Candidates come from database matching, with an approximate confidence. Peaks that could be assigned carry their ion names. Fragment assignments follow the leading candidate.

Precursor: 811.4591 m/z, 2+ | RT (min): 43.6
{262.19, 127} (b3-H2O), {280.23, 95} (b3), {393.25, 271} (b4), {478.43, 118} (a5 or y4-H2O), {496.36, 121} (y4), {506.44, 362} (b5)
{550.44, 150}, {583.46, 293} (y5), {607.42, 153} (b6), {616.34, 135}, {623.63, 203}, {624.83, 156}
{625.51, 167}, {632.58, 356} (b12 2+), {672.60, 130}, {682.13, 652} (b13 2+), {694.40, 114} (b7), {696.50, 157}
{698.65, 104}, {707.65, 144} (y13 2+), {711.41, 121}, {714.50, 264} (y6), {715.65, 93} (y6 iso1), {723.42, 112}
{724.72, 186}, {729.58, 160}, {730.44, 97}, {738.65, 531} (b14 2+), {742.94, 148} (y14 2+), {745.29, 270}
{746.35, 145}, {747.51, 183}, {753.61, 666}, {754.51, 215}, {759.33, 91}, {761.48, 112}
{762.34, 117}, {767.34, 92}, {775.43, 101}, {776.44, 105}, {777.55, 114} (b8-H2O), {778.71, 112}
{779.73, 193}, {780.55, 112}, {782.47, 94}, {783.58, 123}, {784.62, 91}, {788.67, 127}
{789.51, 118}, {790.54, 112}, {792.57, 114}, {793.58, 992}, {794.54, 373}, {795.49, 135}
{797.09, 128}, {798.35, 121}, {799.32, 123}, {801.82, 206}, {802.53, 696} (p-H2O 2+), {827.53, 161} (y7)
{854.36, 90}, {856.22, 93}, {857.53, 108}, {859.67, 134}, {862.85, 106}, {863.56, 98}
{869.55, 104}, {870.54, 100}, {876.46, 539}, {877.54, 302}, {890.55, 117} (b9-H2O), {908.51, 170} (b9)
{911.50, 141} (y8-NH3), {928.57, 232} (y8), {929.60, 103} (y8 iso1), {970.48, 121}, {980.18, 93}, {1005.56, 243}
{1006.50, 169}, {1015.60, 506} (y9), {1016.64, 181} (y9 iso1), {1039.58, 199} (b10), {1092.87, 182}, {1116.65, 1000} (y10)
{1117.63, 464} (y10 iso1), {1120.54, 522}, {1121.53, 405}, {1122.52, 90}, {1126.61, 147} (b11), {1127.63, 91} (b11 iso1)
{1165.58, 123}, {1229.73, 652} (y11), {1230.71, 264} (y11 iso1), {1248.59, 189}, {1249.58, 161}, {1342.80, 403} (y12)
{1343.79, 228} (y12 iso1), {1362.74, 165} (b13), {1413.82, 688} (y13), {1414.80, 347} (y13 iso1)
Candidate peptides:
  HAALLTSTLMSHVLK | 99%
Modifications: none
Bond coverage: 14 of 14
Source protein: Thiamine thiazole synthase, chloroplastic (THI1, A8J9T5)
Residues: 170-184
Species: Chlamydomonas reinhardtii
Precursor neutral mass: 1620.904 Da
Order not shown by the fragments: none

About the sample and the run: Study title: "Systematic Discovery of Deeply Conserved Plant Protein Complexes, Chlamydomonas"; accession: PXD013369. The sample comes from Chlamydomonas reinhardtii. Recorded for this sample: run type: fraction series; material: whole cells; fraction: 50. The proteins underwent trypsin digestion. Fragmentation was carried out by CID. Fragments were measured at unit resolution, so match them within 0.5 m/z.